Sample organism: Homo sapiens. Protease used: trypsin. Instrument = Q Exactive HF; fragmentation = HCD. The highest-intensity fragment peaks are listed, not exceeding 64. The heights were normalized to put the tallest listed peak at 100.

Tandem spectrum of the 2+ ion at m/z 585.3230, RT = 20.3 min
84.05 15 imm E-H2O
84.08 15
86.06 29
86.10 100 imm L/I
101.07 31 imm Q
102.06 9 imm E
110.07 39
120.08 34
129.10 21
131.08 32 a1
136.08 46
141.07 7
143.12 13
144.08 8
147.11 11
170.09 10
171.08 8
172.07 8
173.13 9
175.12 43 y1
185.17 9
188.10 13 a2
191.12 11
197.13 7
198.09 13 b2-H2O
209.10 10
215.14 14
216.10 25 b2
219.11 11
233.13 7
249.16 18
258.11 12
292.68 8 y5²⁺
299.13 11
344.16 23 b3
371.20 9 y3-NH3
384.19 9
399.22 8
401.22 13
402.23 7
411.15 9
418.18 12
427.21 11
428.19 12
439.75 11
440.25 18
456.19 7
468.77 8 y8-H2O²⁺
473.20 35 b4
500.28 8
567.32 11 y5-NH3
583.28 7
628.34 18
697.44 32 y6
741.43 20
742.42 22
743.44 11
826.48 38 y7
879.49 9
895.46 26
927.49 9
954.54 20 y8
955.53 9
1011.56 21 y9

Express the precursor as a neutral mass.
1168.631 Da. Working: subtract the proton mass 1.00728 from the m/z, then multiply by 2.

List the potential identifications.
  [Carbamidomethyl]-TGQEIPVNVR 0.90

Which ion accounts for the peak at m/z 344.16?
mz=344.16; ion=b3; description=the first 3 residues (TGQ), charge 1+

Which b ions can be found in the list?
b2, b3 and b4.

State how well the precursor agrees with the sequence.
The mass error is +9.7 ppm, as the calculated m/z is 585.3173.